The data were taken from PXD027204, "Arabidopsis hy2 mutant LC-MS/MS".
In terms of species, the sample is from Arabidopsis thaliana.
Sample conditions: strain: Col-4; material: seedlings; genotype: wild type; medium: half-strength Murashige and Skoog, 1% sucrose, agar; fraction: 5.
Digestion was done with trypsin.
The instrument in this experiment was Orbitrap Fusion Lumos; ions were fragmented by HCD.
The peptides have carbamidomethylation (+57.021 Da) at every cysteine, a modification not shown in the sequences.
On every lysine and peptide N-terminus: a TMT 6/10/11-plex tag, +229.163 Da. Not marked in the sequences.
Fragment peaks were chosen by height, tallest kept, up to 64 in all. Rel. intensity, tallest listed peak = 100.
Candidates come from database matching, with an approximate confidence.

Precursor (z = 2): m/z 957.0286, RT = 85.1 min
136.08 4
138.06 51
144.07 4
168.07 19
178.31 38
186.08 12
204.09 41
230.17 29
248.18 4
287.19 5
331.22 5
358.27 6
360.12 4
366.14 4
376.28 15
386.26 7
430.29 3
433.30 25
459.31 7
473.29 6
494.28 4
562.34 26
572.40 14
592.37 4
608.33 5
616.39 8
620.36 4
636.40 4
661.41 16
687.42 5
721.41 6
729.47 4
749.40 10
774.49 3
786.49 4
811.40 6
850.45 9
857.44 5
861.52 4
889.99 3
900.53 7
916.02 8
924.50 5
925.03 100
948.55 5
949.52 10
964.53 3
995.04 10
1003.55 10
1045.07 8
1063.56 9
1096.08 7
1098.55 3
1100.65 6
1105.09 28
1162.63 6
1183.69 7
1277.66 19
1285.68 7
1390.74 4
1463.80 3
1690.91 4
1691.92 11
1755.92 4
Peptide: GVSFETVNVDLM[+15.9949]K
Match probability: 0.99
Lower-ranked matches: none in contention
Chemical formula: C79[13C]8H143N17[15N]2O26S; Calculated mass: 1912.0381 Da; Share of listed intensity explained: 42%; Bonds covered: 12 of 12; Measured neutral mass: 1912.043 Da; Order not shown by the fragments: none
Explained peaks: 376.28 = y1; 636.40 = y3; 964.53 = y6; 287.19 = b1; 386.26 = b2; 473.29 = b3; 620.36 = b4; 749.40 = b5; 850.45 = b6; 949.52 = b7; 1063.56 = b8; 1162.63 = b9; 1277.66 = b10; 1390.74 = b11; 459.31 = y2-CH4SO; 572.40 = y3-CH4SO; 687.42 = y4-CH4SO; 786.49 = y5-CH4SO; 900.53 = y6-CH4SO; 1100.65 = y8-CH4SO; 1463.80 = y11-CH4SO; 358.27 = a2; 592.37 = a4; 721.41 = a5; 925.03 = precursor-CH4SO(2+); 230.17 = tag ion